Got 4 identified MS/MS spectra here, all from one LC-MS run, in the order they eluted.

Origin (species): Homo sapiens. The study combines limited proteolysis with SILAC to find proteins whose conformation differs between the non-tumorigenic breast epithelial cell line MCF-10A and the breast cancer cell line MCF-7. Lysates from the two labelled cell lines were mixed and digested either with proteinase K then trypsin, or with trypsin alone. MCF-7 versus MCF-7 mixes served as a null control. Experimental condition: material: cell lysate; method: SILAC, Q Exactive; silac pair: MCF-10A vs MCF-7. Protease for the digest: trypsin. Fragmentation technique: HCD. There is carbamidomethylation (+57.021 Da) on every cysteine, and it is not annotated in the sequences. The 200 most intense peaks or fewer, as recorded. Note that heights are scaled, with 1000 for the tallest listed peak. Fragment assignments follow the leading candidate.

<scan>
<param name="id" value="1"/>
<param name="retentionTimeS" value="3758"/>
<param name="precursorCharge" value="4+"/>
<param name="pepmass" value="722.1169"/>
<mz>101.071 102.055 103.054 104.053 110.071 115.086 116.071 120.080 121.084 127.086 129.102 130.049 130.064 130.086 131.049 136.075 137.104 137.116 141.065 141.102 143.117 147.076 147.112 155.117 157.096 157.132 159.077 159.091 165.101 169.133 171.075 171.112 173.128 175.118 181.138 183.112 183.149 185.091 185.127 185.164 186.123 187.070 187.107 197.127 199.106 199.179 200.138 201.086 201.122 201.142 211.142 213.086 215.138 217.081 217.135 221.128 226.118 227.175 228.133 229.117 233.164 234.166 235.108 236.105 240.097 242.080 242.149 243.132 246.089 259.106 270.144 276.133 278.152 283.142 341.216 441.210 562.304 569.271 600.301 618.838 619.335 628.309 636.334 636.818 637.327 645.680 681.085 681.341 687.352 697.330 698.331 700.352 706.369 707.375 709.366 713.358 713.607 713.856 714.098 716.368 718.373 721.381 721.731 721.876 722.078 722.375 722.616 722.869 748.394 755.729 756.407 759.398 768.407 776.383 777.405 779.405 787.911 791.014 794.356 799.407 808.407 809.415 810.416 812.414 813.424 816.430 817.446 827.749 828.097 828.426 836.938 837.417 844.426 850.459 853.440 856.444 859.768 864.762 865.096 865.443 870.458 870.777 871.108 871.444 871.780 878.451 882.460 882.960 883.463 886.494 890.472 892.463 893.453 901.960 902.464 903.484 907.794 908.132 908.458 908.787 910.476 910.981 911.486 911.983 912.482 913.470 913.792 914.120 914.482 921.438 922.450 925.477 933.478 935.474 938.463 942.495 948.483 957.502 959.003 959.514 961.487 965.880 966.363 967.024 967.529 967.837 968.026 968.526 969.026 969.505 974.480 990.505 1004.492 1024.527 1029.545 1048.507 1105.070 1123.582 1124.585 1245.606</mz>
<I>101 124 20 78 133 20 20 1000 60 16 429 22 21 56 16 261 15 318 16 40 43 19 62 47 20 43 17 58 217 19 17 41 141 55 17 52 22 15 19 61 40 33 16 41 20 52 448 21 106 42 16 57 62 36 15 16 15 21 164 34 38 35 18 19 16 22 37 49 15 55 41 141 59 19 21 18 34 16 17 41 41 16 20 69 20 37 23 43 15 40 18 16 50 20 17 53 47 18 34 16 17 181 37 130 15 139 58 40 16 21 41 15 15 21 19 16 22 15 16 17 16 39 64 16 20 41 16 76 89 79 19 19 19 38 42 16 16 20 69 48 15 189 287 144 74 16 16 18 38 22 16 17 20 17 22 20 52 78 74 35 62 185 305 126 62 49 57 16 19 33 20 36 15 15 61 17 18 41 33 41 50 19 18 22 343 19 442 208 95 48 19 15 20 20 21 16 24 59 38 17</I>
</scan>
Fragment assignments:
- 147.112: y(1)
- 278.152: y(2)
- 441.210: y(3)
- 569.271: y(4)
- 697.330: y(5)
- 810.416: y(6)
- 938.463: y(7)
- 1123.582: y(9)
- 562.304: y(9)^2+
- 618.838: y(10)^2+
- 755.729: y(18)^3+
- 827.749: y(20)^3+
- 870.777: y(21)^3+
- 913.470: y(22)^3+
- 276.133: b(2)
- 974.480: b(16)^2+
- 913.792: b(22)^3+
- 129.102: y(1)-H2O
- 130.086: y(1)-NH3
- 921.438: y(7)-NH3
- 812.414: y(13)-H2O^2+
- 933.478: y(15)-NH3^2+
- 259.106: b(2)-NH3
- 687.352: b(11)-H2O^2+
- 101.071: immonium Q
- 102.055: immonium E
- 104.053: immonium M
- 120.080: immonium F
- 136.075: immonium Y
- 121.084: immonium F isotope
- 619.335: y(10)^2+ isotope
- 698.331: y(5) isotope
- 871.108: y(21)^3+ isotope
- 871.444: y(21)^3+ 2nd isotope
- 871.780: y(21)^3+ 3rd isotope
- 914.120: b(22)^3+ isotope
- 922.450: y(7)-NH3 isotope
- 1124.585: y(9) isotope
Interpretation: FQESEERPKLFEELGKQIQQYMK
How sure: 99%
Modified residues: none; Molecular formula: C129H201N33O40S; Source protein: Heat shock 70 kDa protein 4 (HSPA4, P34932); Taxon: Homo sapiens; Residues the ladder does not order: S4-E5, E6-E13, G15-K16

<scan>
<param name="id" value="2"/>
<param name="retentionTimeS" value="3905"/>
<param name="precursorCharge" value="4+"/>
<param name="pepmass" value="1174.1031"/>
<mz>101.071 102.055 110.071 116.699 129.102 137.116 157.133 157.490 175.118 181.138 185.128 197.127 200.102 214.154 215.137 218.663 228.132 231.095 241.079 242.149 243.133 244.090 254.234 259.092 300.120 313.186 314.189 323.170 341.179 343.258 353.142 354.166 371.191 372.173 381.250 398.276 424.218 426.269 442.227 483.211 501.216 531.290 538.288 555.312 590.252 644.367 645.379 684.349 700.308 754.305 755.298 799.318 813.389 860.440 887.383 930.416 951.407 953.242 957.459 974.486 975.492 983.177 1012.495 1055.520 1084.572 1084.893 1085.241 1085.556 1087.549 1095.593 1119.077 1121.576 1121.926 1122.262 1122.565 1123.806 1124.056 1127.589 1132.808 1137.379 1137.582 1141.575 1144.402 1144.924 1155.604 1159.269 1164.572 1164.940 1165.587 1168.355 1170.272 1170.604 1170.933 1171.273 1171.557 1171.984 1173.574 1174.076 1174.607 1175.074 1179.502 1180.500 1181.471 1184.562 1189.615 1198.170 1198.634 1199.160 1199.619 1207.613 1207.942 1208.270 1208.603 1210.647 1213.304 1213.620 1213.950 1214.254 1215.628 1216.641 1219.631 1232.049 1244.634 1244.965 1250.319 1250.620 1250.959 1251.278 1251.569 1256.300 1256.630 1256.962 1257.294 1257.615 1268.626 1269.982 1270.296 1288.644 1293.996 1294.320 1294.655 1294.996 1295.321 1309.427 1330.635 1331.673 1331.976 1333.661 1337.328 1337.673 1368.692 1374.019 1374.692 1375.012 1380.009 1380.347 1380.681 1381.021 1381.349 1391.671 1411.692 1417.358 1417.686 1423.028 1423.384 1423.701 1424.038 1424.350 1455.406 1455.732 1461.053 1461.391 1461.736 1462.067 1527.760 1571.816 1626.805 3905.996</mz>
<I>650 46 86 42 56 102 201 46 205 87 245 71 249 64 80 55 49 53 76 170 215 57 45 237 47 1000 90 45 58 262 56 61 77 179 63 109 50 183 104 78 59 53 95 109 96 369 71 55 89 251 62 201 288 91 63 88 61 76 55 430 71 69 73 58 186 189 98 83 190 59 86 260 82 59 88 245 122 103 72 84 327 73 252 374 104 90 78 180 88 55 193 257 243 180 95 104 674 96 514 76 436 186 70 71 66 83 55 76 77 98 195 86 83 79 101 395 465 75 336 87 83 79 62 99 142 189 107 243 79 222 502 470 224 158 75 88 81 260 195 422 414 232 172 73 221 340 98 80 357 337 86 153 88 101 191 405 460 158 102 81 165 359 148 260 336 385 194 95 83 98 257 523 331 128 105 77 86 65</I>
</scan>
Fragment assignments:
- 175.118: y(1)
- 531.290: y(4)
- 644.367: y(5)
- 860.440: y(7)
- 974.486: y(8)
- 1087.549: y(9)
- 1215.628: y(10)
- 1330.635: y(11)
- 1571.816: y(13)
- 1198.170: y(20)^2+
- 1084.572: y(28)^3+
- 1170.272: y(30)^3+
- 1213.304: y(31)^3+
- 1256.300: y(32)^3+
- 1293.996: y(33)^3+
- 1380.009: y(35)^3+
- 1423.028: y(36)^3+
- 185.128: b(2)
- 313.186: b(3)
- 426.269: b(4)
- 555.312: b(5)
- 684.349: b(6)
- 813.389: b(7)
- 1055.520: b(9)
- 1184.562: b(10)
- 1121.576: b(29)^3+
- 371.191: y(6)-H2O^2+
- 957.459: y(8)-NH3
- 538.288: b(5)-NH3
- 157.133: a(2)
- 398.276: a(4)
- 354.166: internal LEE-H2O
- 372.173: internal LEE
- 442.227: internal AQLE
- 501.216: internal LEEE
- 101.071: immonium Q
- 102.055: immonium E
- 314.189: b(3) isotope
- 975.492: y(8) isotope
- 1170.604: y(30)^3+ isotope
- 1170.933: y(30)^3+ 2nd isotope
- 1171.273: y(30)^3+ 3rd isotope
- 1216.641: y(10) isotope
- 1256.630: y(32)^3+ isotope
- 1256.962: y(32)^3+ 2nd isotope
- 1257.294: y(32)^3+ 3rd isotope
- 1294.320: y(33)^3+ isotope
- 1294.655: y(33)^3+ 2nd isotope
- 1294.996: y(33)^3+ 3rd isotope
- 1380.347: y(35)^3+ isotope
- 1380.681: y(35)^3+ 2nd isotope
- 1381.021: y(35)^3+ 3rd isotope
Interpretation: IAQLEEELEEEQGNTELINDRLKKANLQIDQINTDLNLER via the M+1 peak
How sure: 85%
Modified residues: none; Molecular formula: C198H331N57O74; Source protein: Myosin-9 (MYH9, P35579); Taxon: Homo sapiens; Residues the ladder does not order: I1-A2, E11-Q12, G13-D20, R21-L27, Q28-I29, T34-D35, N37-E39

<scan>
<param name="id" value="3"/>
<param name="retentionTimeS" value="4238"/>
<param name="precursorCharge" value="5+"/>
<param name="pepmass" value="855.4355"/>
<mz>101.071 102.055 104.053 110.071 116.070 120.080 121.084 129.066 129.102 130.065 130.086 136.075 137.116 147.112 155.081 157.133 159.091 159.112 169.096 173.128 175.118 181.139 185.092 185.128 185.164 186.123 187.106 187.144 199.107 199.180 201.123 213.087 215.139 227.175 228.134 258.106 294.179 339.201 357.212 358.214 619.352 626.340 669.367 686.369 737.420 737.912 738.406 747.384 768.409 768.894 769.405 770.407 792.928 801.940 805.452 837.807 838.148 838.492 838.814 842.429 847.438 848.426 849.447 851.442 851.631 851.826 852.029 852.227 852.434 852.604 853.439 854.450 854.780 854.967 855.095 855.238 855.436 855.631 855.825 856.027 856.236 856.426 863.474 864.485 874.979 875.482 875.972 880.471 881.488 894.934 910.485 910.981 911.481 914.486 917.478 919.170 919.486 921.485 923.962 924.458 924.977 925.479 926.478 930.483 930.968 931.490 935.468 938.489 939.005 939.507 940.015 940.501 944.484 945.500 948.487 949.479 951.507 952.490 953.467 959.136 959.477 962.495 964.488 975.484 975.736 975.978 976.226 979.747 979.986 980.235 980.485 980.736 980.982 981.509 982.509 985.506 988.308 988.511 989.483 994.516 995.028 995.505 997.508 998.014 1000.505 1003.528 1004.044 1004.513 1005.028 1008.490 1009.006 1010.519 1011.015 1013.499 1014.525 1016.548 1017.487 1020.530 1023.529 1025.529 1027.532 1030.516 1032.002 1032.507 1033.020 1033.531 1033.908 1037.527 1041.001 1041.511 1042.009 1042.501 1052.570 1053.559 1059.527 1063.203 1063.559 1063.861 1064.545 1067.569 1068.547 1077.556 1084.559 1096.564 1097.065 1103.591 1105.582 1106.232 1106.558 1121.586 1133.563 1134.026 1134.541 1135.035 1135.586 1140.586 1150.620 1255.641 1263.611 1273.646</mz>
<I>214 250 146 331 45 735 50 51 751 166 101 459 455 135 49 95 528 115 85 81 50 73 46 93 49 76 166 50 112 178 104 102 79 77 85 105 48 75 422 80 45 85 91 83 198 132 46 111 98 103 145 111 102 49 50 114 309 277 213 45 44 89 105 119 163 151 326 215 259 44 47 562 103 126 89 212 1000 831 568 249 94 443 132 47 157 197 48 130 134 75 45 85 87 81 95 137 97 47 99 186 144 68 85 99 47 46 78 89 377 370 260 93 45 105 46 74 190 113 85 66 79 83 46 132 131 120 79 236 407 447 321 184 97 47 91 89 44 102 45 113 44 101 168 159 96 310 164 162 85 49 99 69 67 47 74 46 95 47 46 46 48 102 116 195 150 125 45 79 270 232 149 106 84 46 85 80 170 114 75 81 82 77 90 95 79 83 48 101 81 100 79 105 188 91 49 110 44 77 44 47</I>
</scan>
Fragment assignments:
- 147.112: y(1)
- 294.179: y(2)
- 1052.570: y(9)
- 619.352: y(11)^2+
- 737.420: y(13)^2+
- 874.979: y(15)^2+
- 910.485: y(16)^2+
- 939.005: y(17)^2+
- 626.340: y(17)^3+
- 1003.528: y(18)^2+
- 669.367: y(18)^3+
- 1096.564: y(19)^2+
- 1063.203: y(27)^3+
- 1273.646: y(33)^3+
- 357.212: b(3)
- 842.429: b(15)^2+
- 923.962: b(16)^2+
- 997.508: b(17)^2+
- 1041.001: b(18)^2+
- 1134.026: b(19)^2+
- 129.102: y(1)-H2O
- 130.086: y(1)-NH3
- 792.928: y(14)-NH3^2+
- 930.483: y(17)-NH3^2+
- 994.516: y(18)-H2O^2+
- 339.201: b(3)-H2O
- 768.894: b(14)-H2O^2+
- 769.405: b(14)-NH3^2+
- 1032.002: b(18)-H2O^2+
- 1032.507: b(18)-NH3^2+
- 851.631: parent-H2O^5+
- 851.826: parent-NH3^5+
- 855.238: parent^5+
- 258.106: internal EGA
- 101.071: immonium Q
- 102.055: immonium E
- 110.071: immonium H
- 120.080: immonium F
- 136.075: immonium Y
- 159.091: immonium W
- 121.084: immonium F isotope
- 358.214: b(3) isotope
- 852.029: parent-NH3^5+ isotope
- 852.227: parent-NH3^5+ 2nd isotope
- 852.434: parent-NH3^5+ 3rd isotope
- 855.436: parent^5+ isotope
- 855.631: parent^5+ 2nd isotope
- 855.825: parent^5+ 3rd isotope
- 875.482: y(15)^2+ isotope
- 910.981: y(16)^2+ isotope
- 911.481: y(16)^2+ 2nd isotope
- 924.458: b(16)^2+ isotope
- 939.507: y(17)^2+ isotope
- 940.015: y(17)^2+ 2nd isotope
- 998.014: b(17)^2+ isotope
- 1041.511: b(18)^2+ isotope
- 1042.009: b(18)^2+ 2nd isotope
- 1097.065: y(19)^2+ isotope
Interpretation: KLDPGSEETQTLVREYFSWEGAFQHVGKAFNQGKIFK via the M+1 peak
How sure: 90%
Modified residues: none; Molecular formula: C196H291N51O57; Source protein: Elongation factor 1-gamma (EEF1G, P26641); Taxon: Homo sapiens; Residues the ladder does not order: K1-D3, G5-Q10, T11-E15, F23-Q24, H25-V26, G27-K28, A29-I35

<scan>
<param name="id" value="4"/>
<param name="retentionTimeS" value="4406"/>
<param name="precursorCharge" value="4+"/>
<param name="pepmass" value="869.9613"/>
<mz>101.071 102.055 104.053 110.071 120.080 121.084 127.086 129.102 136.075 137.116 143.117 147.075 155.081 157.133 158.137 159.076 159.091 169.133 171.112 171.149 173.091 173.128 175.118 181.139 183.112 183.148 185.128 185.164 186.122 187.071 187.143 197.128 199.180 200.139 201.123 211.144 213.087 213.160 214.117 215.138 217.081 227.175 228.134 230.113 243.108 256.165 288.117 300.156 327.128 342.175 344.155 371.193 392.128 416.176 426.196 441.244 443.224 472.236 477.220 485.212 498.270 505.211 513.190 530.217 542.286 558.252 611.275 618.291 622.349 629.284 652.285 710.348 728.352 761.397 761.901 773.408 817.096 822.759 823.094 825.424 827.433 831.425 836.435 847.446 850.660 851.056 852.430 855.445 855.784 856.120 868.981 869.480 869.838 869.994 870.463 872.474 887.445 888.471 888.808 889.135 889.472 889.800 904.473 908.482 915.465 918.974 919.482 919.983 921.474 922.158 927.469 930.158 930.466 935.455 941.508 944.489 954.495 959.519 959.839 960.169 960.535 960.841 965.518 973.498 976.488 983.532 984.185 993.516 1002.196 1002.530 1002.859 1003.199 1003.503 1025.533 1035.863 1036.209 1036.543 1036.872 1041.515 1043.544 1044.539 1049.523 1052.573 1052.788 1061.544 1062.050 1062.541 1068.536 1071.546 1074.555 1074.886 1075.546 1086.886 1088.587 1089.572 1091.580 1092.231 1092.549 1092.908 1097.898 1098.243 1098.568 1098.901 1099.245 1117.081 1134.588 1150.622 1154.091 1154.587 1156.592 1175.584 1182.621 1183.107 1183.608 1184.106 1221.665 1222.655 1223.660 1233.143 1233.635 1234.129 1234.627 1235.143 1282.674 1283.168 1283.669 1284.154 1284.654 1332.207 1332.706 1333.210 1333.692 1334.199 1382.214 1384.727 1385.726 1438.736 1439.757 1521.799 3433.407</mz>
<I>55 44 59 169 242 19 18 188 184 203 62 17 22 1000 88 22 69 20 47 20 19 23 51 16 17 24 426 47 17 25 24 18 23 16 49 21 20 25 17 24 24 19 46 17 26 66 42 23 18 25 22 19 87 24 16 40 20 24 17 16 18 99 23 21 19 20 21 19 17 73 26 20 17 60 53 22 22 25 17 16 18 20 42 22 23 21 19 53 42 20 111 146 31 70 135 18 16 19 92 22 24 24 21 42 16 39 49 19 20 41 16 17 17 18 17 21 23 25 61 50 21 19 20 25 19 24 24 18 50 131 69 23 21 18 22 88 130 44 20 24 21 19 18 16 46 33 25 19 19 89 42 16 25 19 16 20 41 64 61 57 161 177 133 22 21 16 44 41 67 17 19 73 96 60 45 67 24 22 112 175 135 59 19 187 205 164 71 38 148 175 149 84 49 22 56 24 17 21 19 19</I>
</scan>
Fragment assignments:
- 175.118: y(1)
- 908.482: y(7)
- 1150.622: y(9)
- 1221.665: y(10)
- 1384.727: y(11)
- 1521.799: y(12)
- 761.397: y(12)^2+
- 918.974: y(15)^2+
- 976.488: y(16)^2+
- 1061.544: y(18)^2+
- 1154.091: y(20)^2+
- 1182.621: y(21)^2+
- 1233.143: y(22)^2+
- 1282.674: y(23)^2+
- 855.445: y(23)^3+
- 1332.207: y(24)^2+
- 888.471: y(24)^3+
- 1438.736: y(26)^2+
- 959.519: y(26)^3+
- 1002.196: y(28)^3+
- 1035.863: y(29)^3+
- 1097.898: y(31)^3+
- 185.128: b(2)
- 256.165: b(3)
- 371.193: b(4)
- 472.236: b(5)
- 921.474: b(20)^2+
- 1003.503: y(17)-NH3^2+
- 1117.081: y(19)-NH3^2+
- 993.516: b(11)-H2O
- 1154.587: b(24)-H2O^2+
- 157.133: a(2)
- 143.117: internal VA-CO
- 159.076: internal TG
- 171.112: internal VA
- 173.128: internal VT-CO
- 183.112: internal VT-H2O
- 185.164: internal LV-CO
- 186.122: internal GK
- 187.071: internal AD
- 200.139: internal NI-CO
- 201.123: internal VT
- 213.160: internal LV
- 214.117: internal NV
- 217.081: internal DT
- 228.134: internal NI
- 230.113: internal TGA
- 243.108: internal GAN
- 288.117: internal ADT
- 300.156: internal IAD
- 342.175: internal GANV
- 344.155: internal TGAN
- 104.053: immonium M
- 110.071: immonium H
- 136.075: immonium Y
- 158.137: a(2) isotope
- 761.901: y(12)^2+ isotope
- 855.784: y(23)^3+ isotope
- 856.120: y(23)^3+ 2nd isotope
- 888.808: y(24)^3+ isotope
- 889.135: y(24)^3+ 2nd isotope
- 889.472: y(24)^3+ 3rd isotope
- 919.482: y(15)^2+ isotope
- 919.983: y(15)^2+ 2nd isotope
- 1002.530: y(28)^3+ isotope
- 1002.859: y(28)^3+ 2nd isotope
- 1003.199: y(28)^3+ 3rd isotope
- 1062.050: y(18)^2+ isotope
- 1233.635: y(22)^2+ isotope
- 1234.129: y(22)^2+ 2nd isotope
- 1234.627: y(22)^2+ 3rd isotope
- 1283.168: y(23)^2+ isotope
- 1283.669: y(23)^2+ 2nd isotope
- 1332.706: y(24)^2+ isotope
- 1333.210: y(24)^2+ 2nd isotope
- 1385.726: y(11) isotope
Interpretation: AIADTGANVVVTGGKVADMALHYANKYNIMLVR via the M+1 peak
How sure: 90%
Modified residues: none; Molecular formula: C153H251N43O45S2; Source protein: T-complex protein 1 subunit theta (CCT8, P50990); Taxon: Homo sapiens; Residues the ladder does not order: A1-I2, G6-A7, N8-V9, G14-K15, V16-A17, M19-A20, N25-K26, Y27-V32